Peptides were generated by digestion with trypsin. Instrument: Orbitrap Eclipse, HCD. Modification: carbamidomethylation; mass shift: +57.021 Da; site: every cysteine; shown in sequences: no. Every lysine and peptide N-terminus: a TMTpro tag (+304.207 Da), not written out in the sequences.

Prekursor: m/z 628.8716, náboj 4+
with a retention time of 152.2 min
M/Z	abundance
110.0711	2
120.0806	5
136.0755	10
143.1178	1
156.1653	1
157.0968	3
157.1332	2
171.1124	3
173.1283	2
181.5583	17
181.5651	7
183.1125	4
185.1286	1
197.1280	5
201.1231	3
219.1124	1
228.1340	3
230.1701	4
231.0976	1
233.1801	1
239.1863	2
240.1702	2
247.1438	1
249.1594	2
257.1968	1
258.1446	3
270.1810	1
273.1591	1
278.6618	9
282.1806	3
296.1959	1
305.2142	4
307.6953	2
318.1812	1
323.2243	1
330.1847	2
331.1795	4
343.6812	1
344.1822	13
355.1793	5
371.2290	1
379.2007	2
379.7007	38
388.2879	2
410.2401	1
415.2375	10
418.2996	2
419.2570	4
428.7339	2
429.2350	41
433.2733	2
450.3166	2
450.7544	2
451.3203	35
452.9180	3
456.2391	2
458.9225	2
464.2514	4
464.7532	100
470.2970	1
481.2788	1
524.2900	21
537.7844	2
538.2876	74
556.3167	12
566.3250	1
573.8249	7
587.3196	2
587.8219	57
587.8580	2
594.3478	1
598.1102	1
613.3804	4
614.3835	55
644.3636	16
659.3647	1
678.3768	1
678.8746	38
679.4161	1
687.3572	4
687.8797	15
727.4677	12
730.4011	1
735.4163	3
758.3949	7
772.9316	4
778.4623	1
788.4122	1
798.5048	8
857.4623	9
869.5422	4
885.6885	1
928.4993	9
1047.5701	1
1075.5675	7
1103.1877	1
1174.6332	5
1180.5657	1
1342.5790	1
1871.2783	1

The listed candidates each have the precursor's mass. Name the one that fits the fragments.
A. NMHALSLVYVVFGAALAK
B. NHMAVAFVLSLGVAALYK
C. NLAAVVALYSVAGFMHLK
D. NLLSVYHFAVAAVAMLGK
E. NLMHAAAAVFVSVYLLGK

Candidate B.

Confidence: very strong, 99%
Ions assigned: 451.32 = y1, 614.38 = y2, 307.70 = y2^2, 727.47 = y3, 798.50 = y4, 869.54 = y5, 613.38 = y9^2, 419.26 = b1, 556.32 = b2, 278.66 = b2^2, 687.36 = b3, 344.18 = b3^2, 758.39 = b4, 379.70 = b4^2, 857.46 = b5, 429.24 = b5^2, 928.50 = b6, 464.75 = b6^2, 1075.57 = b7, 538.29 = b7^2, 1174.63 = b8, 587.82 = b8^2, 644.36 = b9^2, 687.88 = b10^2, 772.93 = b12^2, 456.24 = b6-NH3^2, 678.87 = b10-H2O^2, 735.42 = b11-H2O^2, 659.36 = a3, 730.40 = a4, 1047.57 = a7, 143.12 = int. AV-CO, 157.10 = int. GV, 157.13 = int. AL-CO, 171.11 = int. AV, 173.13 = int. LS-CO, 183.11 = int. LS-H2O, 185.13 = int. AL, 201.12 = int. LS, 219.11 = int. AF, 228.13 = int. GVA, 247.14 = int. FV, 258.14 = int. SLG, 270.18 = int. LGV, 318.18 = int. VAF, 371.23 = int. LSLG, 110.07 = H immonium, 120.08 = F immonium, 136.08 = Y immonium, 305.21 = whole tag